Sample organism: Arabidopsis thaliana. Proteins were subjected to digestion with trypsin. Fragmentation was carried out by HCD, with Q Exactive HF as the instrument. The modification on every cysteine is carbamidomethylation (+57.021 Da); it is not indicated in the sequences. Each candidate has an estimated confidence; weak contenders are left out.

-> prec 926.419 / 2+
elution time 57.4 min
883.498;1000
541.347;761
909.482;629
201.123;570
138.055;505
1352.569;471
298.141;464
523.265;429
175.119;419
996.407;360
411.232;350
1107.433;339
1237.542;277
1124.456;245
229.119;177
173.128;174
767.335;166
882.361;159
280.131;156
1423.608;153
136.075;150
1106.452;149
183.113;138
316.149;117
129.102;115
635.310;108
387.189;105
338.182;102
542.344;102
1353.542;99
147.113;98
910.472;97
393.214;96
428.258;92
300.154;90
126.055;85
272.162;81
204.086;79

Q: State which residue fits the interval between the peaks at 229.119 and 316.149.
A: The gap equals 87.030 and corresponds to serine (S), which has a residue mass of 87.032.

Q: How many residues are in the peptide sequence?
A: The peptide is 16 residues long.

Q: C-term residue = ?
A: Residue: arginine (R).

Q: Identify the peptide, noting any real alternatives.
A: EVSLADLQNDEDNAYR [0.99]

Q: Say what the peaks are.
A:
a2: 201.123
y11: 1352.569
b3-H2O: 298.141
y4: 523.265
y1: 175.119
y8: 996.407
b4-H2O: 411.232
y9-NH3: 1107.433
y10: 1237.542
y9: 1124.456
b2: 229.119
y6: 767.335
y7: 882.361
y12: 1423.608
immonium Y: 136.075
y9-H2O: 1106.452
b3: 316.149
int SLAD: 387.189
y2: 338.182
int LAD: 300.154
int SLA: 272.162